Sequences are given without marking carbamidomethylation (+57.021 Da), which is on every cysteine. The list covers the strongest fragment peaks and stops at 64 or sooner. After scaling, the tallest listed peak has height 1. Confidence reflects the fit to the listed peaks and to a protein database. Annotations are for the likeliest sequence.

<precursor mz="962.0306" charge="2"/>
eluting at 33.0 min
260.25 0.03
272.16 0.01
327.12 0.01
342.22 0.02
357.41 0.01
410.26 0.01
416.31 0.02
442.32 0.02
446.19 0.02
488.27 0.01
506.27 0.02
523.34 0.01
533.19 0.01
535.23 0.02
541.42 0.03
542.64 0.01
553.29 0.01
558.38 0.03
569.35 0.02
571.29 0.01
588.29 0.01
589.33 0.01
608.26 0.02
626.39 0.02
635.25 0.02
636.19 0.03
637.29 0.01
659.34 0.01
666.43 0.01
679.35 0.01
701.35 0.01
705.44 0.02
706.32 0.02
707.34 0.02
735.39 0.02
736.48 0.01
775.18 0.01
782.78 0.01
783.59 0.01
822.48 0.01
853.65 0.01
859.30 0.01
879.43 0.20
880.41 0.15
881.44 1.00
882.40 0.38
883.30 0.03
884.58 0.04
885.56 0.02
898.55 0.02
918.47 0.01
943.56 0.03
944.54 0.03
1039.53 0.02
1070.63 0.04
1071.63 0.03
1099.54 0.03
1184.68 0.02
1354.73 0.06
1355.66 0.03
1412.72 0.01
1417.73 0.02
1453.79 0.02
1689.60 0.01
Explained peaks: 260.25 y(2) +LK, 558.38 y(6), 884.58 y(9) +PND, 1070.63 y(11) +GE, 1354.73 y(14) +GNI, 569.35 b(5), 885.56 y(9) M+1, 1071.63 y(11) M+1, 1355.66 y(14) M+1
Peptide candidates:
1) KVELVGNIGEPNDAAGVLK (confidence 99%)
Modifications: none | Molecular formula: C84H143N23O28 | Calculated mass: 1922.0473 Da | Matched intensity: 10% | Neutral mass: 1922.047 Da

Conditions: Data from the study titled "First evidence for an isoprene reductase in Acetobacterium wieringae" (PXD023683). Sample conditions: organism: enrichment culture (Acetobacterium wieringae and Comamonas sp.); material: cells; medium: H2/bicarbonate minimal medium; treatment: isoprene; time: 10 days. Digestion of the proteins employed trypsin. How were the spectra acquired? On Orbitrap Fusion Lumos, using HCD. Fragment masses are of low resolution, good to about 0.5 m/z.